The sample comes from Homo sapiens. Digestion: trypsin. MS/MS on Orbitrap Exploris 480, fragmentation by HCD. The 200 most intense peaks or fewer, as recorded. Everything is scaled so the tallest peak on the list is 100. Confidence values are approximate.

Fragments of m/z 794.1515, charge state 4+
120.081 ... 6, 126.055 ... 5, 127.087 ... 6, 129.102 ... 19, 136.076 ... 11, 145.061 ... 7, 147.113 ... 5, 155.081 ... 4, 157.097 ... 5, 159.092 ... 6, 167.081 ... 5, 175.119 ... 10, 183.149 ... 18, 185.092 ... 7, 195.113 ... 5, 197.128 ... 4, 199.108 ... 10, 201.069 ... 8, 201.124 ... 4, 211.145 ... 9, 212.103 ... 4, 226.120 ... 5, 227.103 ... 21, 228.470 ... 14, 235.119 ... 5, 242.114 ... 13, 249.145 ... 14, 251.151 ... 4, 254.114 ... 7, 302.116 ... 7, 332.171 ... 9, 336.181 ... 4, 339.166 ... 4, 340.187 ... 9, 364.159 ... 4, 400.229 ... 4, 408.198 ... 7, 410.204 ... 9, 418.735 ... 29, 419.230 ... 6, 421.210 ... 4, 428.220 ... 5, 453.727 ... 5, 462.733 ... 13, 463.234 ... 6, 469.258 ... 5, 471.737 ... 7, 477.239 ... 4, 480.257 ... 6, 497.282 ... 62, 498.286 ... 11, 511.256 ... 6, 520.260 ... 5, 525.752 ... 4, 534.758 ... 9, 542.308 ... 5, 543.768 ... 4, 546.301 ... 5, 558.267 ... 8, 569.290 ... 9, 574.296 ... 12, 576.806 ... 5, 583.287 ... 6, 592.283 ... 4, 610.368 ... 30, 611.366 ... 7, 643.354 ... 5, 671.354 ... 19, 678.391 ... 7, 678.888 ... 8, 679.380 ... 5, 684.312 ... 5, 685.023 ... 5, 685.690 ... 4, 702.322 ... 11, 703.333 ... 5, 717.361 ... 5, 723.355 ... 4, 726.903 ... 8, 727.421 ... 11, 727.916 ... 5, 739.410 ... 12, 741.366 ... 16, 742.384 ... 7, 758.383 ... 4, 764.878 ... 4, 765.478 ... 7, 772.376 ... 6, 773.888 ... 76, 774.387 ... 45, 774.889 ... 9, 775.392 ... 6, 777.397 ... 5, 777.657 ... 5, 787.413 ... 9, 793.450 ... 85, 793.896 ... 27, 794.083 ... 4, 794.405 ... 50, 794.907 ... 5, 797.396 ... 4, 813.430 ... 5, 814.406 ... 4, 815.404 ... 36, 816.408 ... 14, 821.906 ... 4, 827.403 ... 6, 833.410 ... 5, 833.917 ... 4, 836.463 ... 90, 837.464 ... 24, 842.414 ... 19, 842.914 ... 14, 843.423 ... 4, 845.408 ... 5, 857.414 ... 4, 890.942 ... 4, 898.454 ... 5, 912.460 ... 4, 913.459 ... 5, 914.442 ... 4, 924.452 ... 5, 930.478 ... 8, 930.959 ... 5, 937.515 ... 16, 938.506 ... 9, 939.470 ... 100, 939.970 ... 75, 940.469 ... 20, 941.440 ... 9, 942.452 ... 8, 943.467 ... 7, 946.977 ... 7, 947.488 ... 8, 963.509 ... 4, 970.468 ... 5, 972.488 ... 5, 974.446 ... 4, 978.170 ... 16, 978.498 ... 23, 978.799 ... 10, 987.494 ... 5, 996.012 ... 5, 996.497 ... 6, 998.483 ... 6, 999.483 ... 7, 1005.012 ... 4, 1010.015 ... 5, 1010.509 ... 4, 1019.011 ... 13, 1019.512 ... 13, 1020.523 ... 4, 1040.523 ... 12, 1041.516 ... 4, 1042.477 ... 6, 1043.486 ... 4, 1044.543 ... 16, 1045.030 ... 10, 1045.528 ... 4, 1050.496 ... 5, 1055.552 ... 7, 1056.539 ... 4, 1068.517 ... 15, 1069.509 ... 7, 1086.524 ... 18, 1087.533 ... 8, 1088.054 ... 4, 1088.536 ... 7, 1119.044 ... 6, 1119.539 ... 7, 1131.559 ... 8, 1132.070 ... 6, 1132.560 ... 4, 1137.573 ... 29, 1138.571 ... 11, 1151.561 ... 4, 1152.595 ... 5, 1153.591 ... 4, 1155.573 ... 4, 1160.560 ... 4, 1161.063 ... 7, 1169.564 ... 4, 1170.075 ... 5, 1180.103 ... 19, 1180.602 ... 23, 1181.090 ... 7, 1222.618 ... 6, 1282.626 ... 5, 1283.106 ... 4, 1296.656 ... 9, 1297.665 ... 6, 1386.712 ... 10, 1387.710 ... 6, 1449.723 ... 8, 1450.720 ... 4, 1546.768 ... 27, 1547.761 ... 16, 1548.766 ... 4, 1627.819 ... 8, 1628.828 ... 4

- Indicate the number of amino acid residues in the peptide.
  It contains 31 residues.

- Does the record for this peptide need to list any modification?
  No, none to report.

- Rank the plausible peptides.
  1) SGPPPEHLPSSPLPPHPPSQPCTPELPAGPR: firm

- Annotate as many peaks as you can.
  GP-28 internal = 127.087 | b2 = 145.061 | GP internal = 155.081 | PS-28 internal = 157.097 | PS-18 internal = 167.081 | y1 = 175.119 | LP-28 internal = 183.149 | PS internal = 185.092 | PP internal = 195.113 | TP internal = 199.108 | PC internal = 201.069 | LP internal = 211.145 | QP internal = 226.120 | PE internal = 227.103 | PH internal = 235.119 | b3 = 242.114 | y5^2 = 249.145 | HL internal = 251.151 | PCT internal = 302.116 | PPH internal = 332.171 | b4 = 339.166 | PEL internal = 340.187 | PEH internal = 364.159 | y4 = 400.229 | PPSQ internal = 410.204 | y8^2 = 418.735 | PPPE internal = 421.210 | y9^2 = 469.258 | y5-17 = 480.257 | y5 = 497.282 | y5 M+1 = 498.286 | b11-18^2 = 534.758 | PLPPH internal = 542.308 | b11^2 = 543.768 | PPPEH internal = 558.267 | y11^2 = 569.290 | PPEHL internal = 574.296 | b12-18^2 = 583.287 | y6 = 610.368 | y6 M+1 = 611.366 | PPPEHL internal = 671.354 | b7-18 = 684.312 | b7 = 702.322 | y7 = 739.410 | y15-18^2 = 764.878 | y15^2 = 773.888 | y15^2 M+1 = 774.387 | y15^2 M+2 = 774.889 | y15^2 M+3 = 775.392 | a8 = 787.413 | b8-18 = 797.396 | b8 = 815.404 | b8 M+1 = 816.408 | y16-18^2 = 833.410 | y16-18^2 M+1 = 833.917 | y8 = 836.463 | y8 M+1 = 837.464 | y16^2 = 842.414 | y16^2 M+1 = 842.914 | y16^2 M+2 = 843.423 | y17^2 = 890.942 | b9 = 912.460 | y26^3 = 913.459 | y18-17^2 = 930.959 | y9 = 937.515 | y18^2 = 939.470 | y18^2 M+1 = 939.970 | y18^2 M+2 = 940.469 | y28^3 = 978.170 | y28^3 M+1 = 978.498 | y19-17^2 = 987.494 | y19^2 = 996.012 | b10 = 999.483 | b20-18^2 = 1010.015 | b20-18^2 M+1 = 1010.509 | b20^2 = 1019.011 | b20^2 M+1 = 1019.512 | y10 = 1040.523 | y20^2 = 1044.543 | b11-18 = 1068.517 | b11 = 1086.524 | b11 M+1 = 1087.533 | y21^2 = 1088.054 | b11 M+2 = 1088.536 | b22^2 = 1119.044 | b22^2 M+1 = 1119.539 | y22^2 = 1131.559 | y22^2 M+1 = 1132.070 | y11 = 1137.573 | y11 M+1 = 1138.571 | b23-18^2 = 1160.560 | b23-18^2 M+1 = 1161.063 | b23^2 = 1169.564 | b23^2 M+1 = 1170.075 | y23^2 = 1180.103 | y23^2 M+1 = 1180.602 | b25^2 = 1282.626 | b13 = 1296.656 | b13 M+1 = 1297.665 | y14 = 1449.723 | y14 M+1 = 1450.720 | y15 = 1546.768 | y15 M+1 = 1547.761 | y15 M+2 = 1548.766 | b16 = 1627.819 | b16 M+1 = 1628.828

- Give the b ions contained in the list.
  b2, b3, b4, b7, b8, b9, b10, b11, b13, b16, b20, b22, b23 and b25.

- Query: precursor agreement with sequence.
  Using the theoretical m/z of 794.1514, one obtains an error of +0.2 ppm.